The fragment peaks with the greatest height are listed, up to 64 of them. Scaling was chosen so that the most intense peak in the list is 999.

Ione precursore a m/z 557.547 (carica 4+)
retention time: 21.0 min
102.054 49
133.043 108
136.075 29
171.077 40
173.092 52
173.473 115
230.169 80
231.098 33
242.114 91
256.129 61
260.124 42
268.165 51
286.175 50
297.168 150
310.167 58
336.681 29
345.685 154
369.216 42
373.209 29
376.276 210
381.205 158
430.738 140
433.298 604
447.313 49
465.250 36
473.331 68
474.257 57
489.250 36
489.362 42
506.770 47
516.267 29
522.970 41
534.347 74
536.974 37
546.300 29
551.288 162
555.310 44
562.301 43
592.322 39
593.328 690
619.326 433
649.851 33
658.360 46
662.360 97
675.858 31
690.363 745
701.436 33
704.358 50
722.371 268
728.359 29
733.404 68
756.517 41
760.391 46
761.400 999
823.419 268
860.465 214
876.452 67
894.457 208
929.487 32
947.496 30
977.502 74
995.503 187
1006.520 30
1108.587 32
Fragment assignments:
376.276,y1 +K(+229.16)
433.298,y2 +G
593.328,y3 +C(+57.02)
297.168,y3 2+
722.371,y4 +E
823.419,y5 +T
894.457,y6 +A
995.503,y7 +T
1108.587,y8 +L
562.301,b4
619.326,b5 +G
690.363,b6 +A
761.400,b7 +A
860.465,b8 +V
947.496,b9 +S
704.358,y4-H2O
876.452,y6-H2O
977.502,y7-H2O
489.250,y7-H2O 2+
929.487,b9-H2O
733.404,a7
173.092,internal TA
231.098,internal TE
242.114,internal STA-H2O
260.124,internal STA
268.165,internal TAL-H2O
286.175,internal TAL
373.209,internal STAL
102.054,imm E
133.043,imm C(cam)
230.169,cleaved tag
Suggested sequence: (+229.16)-STSGGAAVSTALTATEC(+57.02)GK(+229.16) (99%)
Modifications: a TMT 6/10/11-plex tag on the N-terminus, carbamidomethylation on C17 and a TMT 6/10/11-plex tag on K19
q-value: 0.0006
Precursor neutral mass: 2226.159 Da
Termini: one end was not made by the enzyme
Order not fixed by the main ion series: S1-G4, T10-A11

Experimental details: Source species: Chlamydomonas reinhardtii. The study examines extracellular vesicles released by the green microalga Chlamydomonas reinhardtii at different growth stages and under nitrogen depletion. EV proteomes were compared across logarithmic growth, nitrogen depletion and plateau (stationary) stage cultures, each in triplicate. Cells grown in TAP or nitrogen-free TAP under continuous light at 25 °C; extracellular vesicles isolated from culture medium and proteins analysed by LC-MS/MS on an Orbitrap Fusion. Experimental condition: material: extracellular vesicles from culture medium. The enzyme used for digestion was trypsin. Instrument = Orbitrap Fusion; fragmentation = HCD.